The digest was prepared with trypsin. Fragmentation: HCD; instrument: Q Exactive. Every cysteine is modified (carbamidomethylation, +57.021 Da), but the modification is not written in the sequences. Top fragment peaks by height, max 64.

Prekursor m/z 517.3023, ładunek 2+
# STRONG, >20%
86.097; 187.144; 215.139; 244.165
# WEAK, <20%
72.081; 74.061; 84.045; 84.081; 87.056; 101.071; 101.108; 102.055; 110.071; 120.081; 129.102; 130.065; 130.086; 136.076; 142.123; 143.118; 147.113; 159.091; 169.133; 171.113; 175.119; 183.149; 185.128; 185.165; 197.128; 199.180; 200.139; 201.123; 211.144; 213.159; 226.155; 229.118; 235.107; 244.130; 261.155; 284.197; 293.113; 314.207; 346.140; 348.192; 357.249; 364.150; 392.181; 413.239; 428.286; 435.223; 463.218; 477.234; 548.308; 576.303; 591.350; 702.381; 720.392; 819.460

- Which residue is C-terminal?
  Lysine, K.

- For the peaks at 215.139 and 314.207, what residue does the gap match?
  Between the peaks lies a gap of 99.068, matching valine (V), for which the residue mass is 99.068.

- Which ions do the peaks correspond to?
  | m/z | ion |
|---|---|
| 147.11 | y1 +K |
| 244.17 | y2 +P |
| 357.25 | y3 +L |
| 428.29 | y4 +A |
| 591.35 | y5 +Y |
| 720.39 | y6 +E |
| 819.46 | y7 +V |
| 215.14 | b2 +TL |
| 314.21 | b3 +V |
| 129.10 | y1-18 |
| 130.09 | y1-17 |
| 226.16 | y2-18 |
| 702.38 | y6-18 |
| 197.13 | b2-18 |
| 74.06 | a1 |
| 187.14 | a2 |
| 183.15 | internal LP-28 |
| 185.13 | internal AL |
| 185.17 | internal LV-28 |
| 201.12 | internal VE-28 |
| 211.14 | internal LP |
| 213.16 | internal LV |
| 229.12 | internal VE |
| 235.11 | internal YA |
| 293.11 | internal EY |
| 346.14 | internal EYA-18 |
| 348.19 | internal YAL |
| 364.15 | internal EYA |
| 392.18 | internal VEY |
| 463.22 | internal VEYA |
| 477.23 | internal EYAL |
| 72.08 | imm(V) |
| 84.05 | imm(E-18) |
| 84.08 | imm(K-17) |
| 86.10 | imm(L/I) |
| 101.11 | imm(K) |
| 102.06 | imm(E) |
| 136.08 | imm(Y) |

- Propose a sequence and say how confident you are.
    TLVEYALPK [99%]

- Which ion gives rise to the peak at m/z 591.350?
  m/z 591.350, ion y5, the last 5 residues (YALPK), charge 1+.

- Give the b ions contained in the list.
  b2 and b3.

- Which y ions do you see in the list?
  y1, y2, y3, y4, y5, y6 and y7.